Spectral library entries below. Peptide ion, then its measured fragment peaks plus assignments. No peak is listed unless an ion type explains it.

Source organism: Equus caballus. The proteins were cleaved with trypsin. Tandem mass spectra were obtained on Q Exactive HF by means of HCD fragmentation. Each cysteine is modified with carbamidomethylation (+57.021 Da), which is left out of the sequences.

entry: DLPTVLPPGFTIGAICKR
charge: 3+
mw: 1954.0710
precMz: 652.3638
peak_mz: [120.081,133.043,175.119,201.124,229.118,298.176,409.211,411.261,576.329,610.336,647.359,650.359,658.860,704.391,715.406,817.464,918.512,1019.547,1219.651,1316.712]
I: [34.4,3.5,19.4,28.4,5.3,12.5,3.8,5.2,5.3,13.5,4.0,4.0,100.0,25.2,8.6,23.4,10.9,3.9,13.7,9.8]
ion: ["imm(F)","imm(C(cam))","y1","a2","b2","a3","b4-H2O","int LPTV","y4","y11 2+","y5","y12-NH3 2+","y12 2+","y6","y13 2+","y7","y8","b10-H2O","y11","y12"]
Assignment confidence: 0.99

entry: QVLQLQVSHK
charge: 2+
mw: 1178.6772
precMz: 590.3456
peak_mz: [101.071,110.071,129.102,130.086,147.113,200.139,210.124,211.106,228.134,266.161,284.171,323.209,324.193,341.219,371.204,411.233,451.268,452.253,470.275,565.335,580.322,581.341,598.332,692.411,711.415,822.446,839.475,952.557]
I: [30.4,49.6,100.0,26.4,33.7,88.3,26.9,8.5,34.4,16.3,27.0,10.8,16.6,23.7,40.8,10.3,12.8,17.5,27.1,8.5,10.4,38.2,25.2,10.0,56.3,27.3,26.9,59.7]
ion: ["a1","imm(H)","y1-H2O","y1-NH3","y1","a2","b2-H2O","b2-NH3","b2","y2-H2O","y2","b3-H2O","b3-NH3","b3","y3","y7-H2O 2+","b4-H2O","b4-NH3","y4","b5-NH3","y5-H2O","p-H2O 2+","y5","b6-H2O","y6","y7-NH3","y7","y8"]
Assignment confidence: 0.99

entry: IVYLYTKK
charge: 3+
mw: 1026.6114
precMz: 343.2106
peak_mz: [129.102,130.086,136.076,147.113,185.165,213.160,257.197,275.208,358.245,375.204,376.259,378.204,393.214,408.237,521.307,539.318,634.389,652.401,815.466]
I: [63.9,17.1,100.0,19.2,27.8,6.9,4.4,15.0,2.2,2.7,15.6,3.0,2.5,4.4,4.7,31.5,2.6,30.9,10.9]
ion: ["y1-H2O","y1-NH3","imm(Y)","y1","a2","b2","y2-H2O","y2","y3-H2O","int YTK-H2O","y3","int LYT","int YTK","y6 2+","y4-H2O","y4","y5-H2O","y5","y6"]
Assignment confidence: 0.99

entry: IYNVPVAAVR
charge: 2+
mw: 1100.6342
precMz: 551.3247
peak_mz: [136.076,158.092,175.119,242.150,249.160,268.166,277.155,306.695,339.205,391.197,438.269,595.361,612.383,711.457,808.461,825.495,988.557]
I: [35.0,5.8,39.1,10.6,31.6,22.5,23.3,3.6,8.5,29.6,3.8,4.7,100.0,10.8,4.0,39.6,8.9]
ion: ["imm(Y)","y1-NH3","y1","int VAA","a2","int PVA","b2","y6 2+","int PVAA","b3","int PVAAV","y6-NH3","y6","y7","y8-NH3","y8","y9"]
Assignment confidence: 0.98

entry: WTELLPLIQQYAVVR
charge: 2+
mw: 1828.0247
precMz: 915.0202
peak_mz: [136.076,158.092,159.091,175.119,183.149,199.181,211.144,213.087,215.139,227.176,231.097,243.132,260.140,270.124,274.189,288.135,324.229,326.173,344.182,373.257,399.166,417.176,444.293,452.287,457.265,502.266,512.249,530.260,593.848,607.352,615.349,625.332,643.347,735.418,863.473,976.556,1089.635,1169.658,1186.694,1299.779,1412.855,1541.895]
I: [2.6,6.4,14.2,5.2,4.0,3.1,4.8,1.9,1.5,2.7,4.9,3.4,2.1,6.9,1.5,6.7,1.8,3.3,15.6,1.2,13.9,13.4,1.5,1.2,5.5,4.4,5.0,10.4,4.9,2.8,2.6,2.7,3.2,3.5,10.5,6.7,2.4,2.2,100.0,10.9,2.8,3.6]
ion: ["imm(Y)","y1-NH3","imm(W)","y1","int LP-CO","int LL-CO","int LP","int TE-H2O","int EL-CO","int LL","int TE","int EL","a2","b2-H2O","y2","b2","int LLP","int TEL-H2O","int TEL","y3","b3-H2O","b3","y4","int PLIQ","int TELL","a4","b4-H2O","b4","y10 2+","y5","a5","b5-H2O","b5","y6","y7","y8","y9","y10-NH3","y10","y11","y12","y13"]
Assignment confidence: 0.99